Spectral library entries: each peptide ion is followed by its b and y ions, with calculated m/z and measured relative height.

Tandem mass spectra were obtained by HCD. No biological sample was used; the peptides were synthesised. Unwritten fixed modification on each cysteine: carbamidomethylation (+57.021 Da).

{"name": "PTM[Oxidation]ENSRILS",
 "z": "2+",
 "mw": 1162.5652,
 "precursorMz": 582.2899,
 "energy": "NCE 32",
 "m_z": [1066.520,965.472,945.446,832.362,818.437,689.394,589.229,575.351,533.763,529.769,488.319,483.240,475.186,473.227,416.685,346.143,219.134,199.108,106.050],
 "h": [86,94,9,9,100,58,3,26,14,42,9,7,8,53,63,13,15,62,9],
 "label": ["y9","y8","b8","b7","y7","y6","b5","y5","y9^2+","b9^2+","y4","y8^2+","b4","b8^2+","b7^2+","b3","y2","b2","y1"]}

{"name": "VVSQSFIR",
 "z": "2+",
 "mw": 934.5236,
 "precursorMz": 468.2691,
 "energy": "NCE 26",
 "m_z": [836.462,737.394,650.362,522.303,435.271,418.735,369.201,286.176,199.144,175.119],
 "h": [9,100,7,11,2,2,5,2,25,2],
 "label": ["y7","y6","y5","y4","y3","y7^2+","y6^2+","b3","b2","y1"]}

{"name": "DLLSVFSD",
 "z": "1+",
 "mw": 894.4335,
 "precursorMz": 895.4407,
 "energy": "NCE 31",
 "m_z": [675.371,554.246,528.303,429.234,368.145,342.202,229.118,221.077],
 "h": [2,2,5,39,24,54,100,14],
 "label": ["b6","y5","b5","b4","y3","b3","b2","y2"]}

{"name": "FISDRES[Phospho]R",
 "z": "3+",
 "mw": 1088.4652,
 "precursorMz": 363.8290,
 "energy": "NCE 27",
 "m_z": [471.706,415.164,342.117,261.160,175.119],
 "h": [26,100,7,44,45],
 "label": ["y7^2+","y6^2+","y2","b2","y1"]}

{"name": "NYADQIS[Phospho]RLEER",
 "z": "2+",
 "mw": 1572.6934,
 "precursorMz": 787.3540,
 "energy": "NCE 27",
 "m_z": [1399.589,1270.546,1110.530,869.388,705.320,702.389,648.801,613.282,555.769,546.288,433.204,349.151,304.162,278.114,175.119],
 "h": [12,31,12,19,9,17,34,21,13,15,17,11,100,18,45],
 "label": ["b11","b10","y8","y6","b6","y5","y10^2+","y9^2+","y8^2+","y4","y3","b3","y2","b2","y1"]}

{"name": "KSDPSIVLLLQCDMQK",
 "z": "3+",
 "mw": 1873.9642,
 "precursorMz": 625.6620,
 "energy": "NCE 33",
 "m_z": [1148.580,1066.651,1035.496,953.567,922.412,840.483,809.328,727.398,681.269,628.330,533.829,521.239,518.252,515.246,477.287,461.710,420.745,406.212,405.168,364.203,341.138,331.161,314.669,275.171,147.113],
 "h": [8,5,24,41,59,85,64,100,59,67,2,18,2,10,6,12,25,17,7,30,2,12,2,12,16],
 "label": ["y9","b10","y8","b9","y7","b8","y6","b7","y5","b6","b10^2+","y4","y8^2+","b5","b9^2+","y7^2+","b8^2+","y3","y6^2+","b7^2+","y5^2+","b3","b6^2+","y2","y1"]}

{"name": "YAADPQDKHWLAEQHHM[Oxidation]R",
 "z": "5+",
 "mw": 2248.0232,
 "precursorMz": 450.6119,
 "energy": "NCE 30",
 "m_z": [1037.495,924.410,853.373,802.381,744.867,724.331,680.820,672.315,648.636,643.299,612.291,610.294,596.272,577.943,551.927,535.256,519.251,496.914,462.709,459.213,454.216,427.190,421.172,408.529,362.669,322.154,306.145,298.640,235.108,230.110,175.119],
 "h": [4,16,9,13,9,10,26,11,14,8,38,100,25,14,4,11,44,9,43,46,27,8,26,3,12,29,12,18,72,17,24],
 "label": ["y8","y7","y6","y12^2+","y11^2+","y5","y10^2+","y16^3+","y15^3+","b16^3+","y9^2+","y14^3+","y4","y13^3+","b14^3+","y12^3+","y8^2+","y11^3+","y7^2+","y3","y10^3+","y6^2+","b4","y9^3+","y5^2+","y2","b3","y4^2+","b2","y3^2+","y1"]}

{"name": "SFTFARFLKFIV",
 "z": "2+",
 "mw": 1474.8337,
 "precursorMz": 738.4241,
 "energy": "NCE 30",
 "m_z": [1245.678,1241.740,1140.693,1098.609,993.624,970.515,922.587,857.430,710.362,679.885,623.343,621.374,570.850,554.261,549.808,506.334,378.239,336.155,235.108,231.170,118.086],
 "h": [14,7,5,45,3,38,2,8,7,35,100,5,1,1,5,5,3,10,21,17,1],
 "label": ["b10","y10","y9","b9","y8","b8","y7","b7","b6","b11^2+","b10^2+","y10^2+","y9^2+","b5","b9^2+","y4","y3","b3","b2","y2","y1"]}

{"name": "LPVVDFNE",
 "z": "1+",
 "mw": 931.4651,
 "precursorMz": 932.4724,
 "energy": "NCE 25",
 "m_z": [819.388,785.419,671.376,623.267,524.308,409.281,310.213,262.103,211.144],
 "h": [40,52,77,51,100,71,57,9,33],
 "label": ["y7","b7","b6","y5","b5","b4","b3","y2","b2"]}

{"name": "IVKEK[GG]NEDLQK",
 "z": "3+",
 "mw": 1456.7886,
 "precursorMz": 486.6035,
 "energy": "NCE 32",
 "m_z": [1117.548,988.506,746.368,672.859,632.325,623.325,503.282,388.255,275.171,213.160,147.113],
 "h": [13,10,15,96,11,100,19,21,17,16,35],
 "label": ["y8","y7","y6","y10^2+","y5","y9^2+","y4","y3","y2","b2","y1"]}

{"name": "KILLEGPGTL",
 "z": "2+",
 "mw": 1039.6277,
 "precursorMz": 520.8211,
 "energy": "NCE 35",
 "m_z": [909.540,808.493,799.456,751.471,686.372,654.419,597.397,573.288,468.354,455.274,444.245,404.750,387.224,355.270,327.713,290.171,242.186,233.150,132.102],
 "h": [37,55,4,5,9,67,41,12,39,7,72,3,46,53,3,3,22,62,100],
 "label": ["b9","b8","y8","b7","y7","b6","b5","y6","b4","b9^2+","y5","b8^2+","y4","b3","b6^2+","y3","b2","y2","y1"]}

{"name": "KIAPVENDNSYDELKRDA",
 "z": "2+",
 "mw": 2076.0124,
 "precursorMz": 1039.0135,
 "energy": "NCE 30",
 "m_z": [1568.682,1439.640,1346.622,1325.597,1210.570,1096.527,1009.495,994.490,981.500,974.966,936.976,918.424,882.905,867.457,846.432,834.379,784.845,752.430,731.405,720.323,638.387,605.789,602.362,509.345,489.278,361.183,313.223,242.186],
 "h": [1,5,4,5,16,7,6,13,2,11,4,93,100,11,7,6,11,2,28,4,7,1,11,5,9,12,29,3],
 "label": ["y13","y12","b12","y11","y10","y9","y8","b17^2+","b9","y17^2+","b16^2+","y16^2+","y15^2+","b8","y7","y14^2+","y13^2+","b7","y6","y12^2+","b6","y10^2+","y5","b5","y4","y3","b3","b2"]}

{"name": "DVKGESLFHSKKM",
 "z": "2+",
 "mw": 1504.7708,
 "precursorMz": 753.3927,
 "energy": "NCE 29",
 "m_z": [1291.683,1228.632,1163.588,1106.566,1100.537,1013.505,977.524,890.492,876.446,777.408,729.378,695.879,678.867,646.345,630.339,616.294,614.820,582.298,529.262,493.280,406.248,400.219,343.198,278.153,215.103,150.058],
 "h": [8,18,60,8,6,20,22,8,6,16,18,78,84,100,24,4,24,6,14,20,12,8,6,50,6,2],
 "label": ["y11","b11","y10","y9","b10","b9","y8","y7","b8","y6","b7","y12^2+","b12^2+","y11^2+","y5","b6","b11^2+","y10^2+","b5","y4","y3","b4","b3","y2","b2","y1"]}